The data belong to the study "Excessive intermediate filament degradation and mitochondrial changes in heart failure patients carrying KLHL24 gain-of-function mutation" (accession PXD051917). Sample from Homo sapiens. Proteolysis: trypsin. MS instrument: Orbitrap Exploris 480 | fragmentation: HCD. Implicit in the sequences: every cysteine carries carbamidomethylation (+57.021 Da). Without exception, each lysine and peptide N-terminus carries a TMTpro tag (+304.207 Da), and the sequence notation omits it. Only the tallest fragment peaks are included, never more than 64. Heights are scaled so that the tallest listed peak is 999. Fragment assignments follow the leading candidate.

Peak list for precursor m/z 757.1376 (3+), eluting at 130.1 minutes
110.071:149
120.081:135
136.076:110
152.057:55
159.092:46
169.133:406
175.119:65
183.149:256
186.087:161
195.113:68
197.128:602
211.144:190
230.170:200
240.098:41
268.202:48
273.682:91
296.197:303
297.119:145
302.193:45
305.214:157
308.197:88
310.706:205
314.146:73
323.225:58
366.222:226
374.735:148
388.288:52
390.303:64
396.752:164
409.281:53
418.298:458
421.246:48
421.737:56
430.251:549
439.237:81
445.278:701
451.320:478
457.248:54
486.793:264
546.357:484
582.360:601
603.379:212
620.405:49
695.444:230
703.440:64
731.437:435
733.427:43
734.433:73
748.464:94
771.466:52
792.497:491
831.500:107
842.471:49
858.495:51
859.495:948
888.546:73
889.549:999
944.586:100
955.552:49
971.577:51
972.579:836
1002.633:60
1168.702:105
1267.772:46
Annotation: 451.32: y1 +K; 582.36: y2 +M; 695.44: y3 +I; 792.50: y4 +P; 396.75: y4^2+; 889.55: y5 +P; 445.28: y5^2+; 1002.63: y6 +L; 418.30: b1 +L; 546.36: b2 +Q; 603.38: b3 +G; 731.44: b4 +Q; 859.50: b5 +Q; 972.58: b6 +L; 1168.70: b8 +PV; 1267.77: b9 +V; 842.47: b5-NH3; 955.55: b6-NH3; 390.30: a1; 703.44: a4; 831.50: a5; 944.59: a6; 169.13: internal PV-CO; 183.15: internal LP-CO; 186.09: internal QG; 195.11: internal PP; 197.13: internal PV; 211.14: internal LP; 296.20: internal PVV; 308.20: internal LPP; 314.15: internal QGQ; 409.28: internal LPVV; 439.24: internal PPIM; 305.21: whole tag
Proposed peptides:
#1 LQGQQLPVVLPPIMK | 0.99
Modifications: only the fixed ones
Monoisotopic mass: 2268.3889 Da
Share of listed intensity explained: 76%
Cleavages seen: 13 of 14
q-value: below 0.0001
Species: Homo sapiens
Stretches of unproven order: P7-V8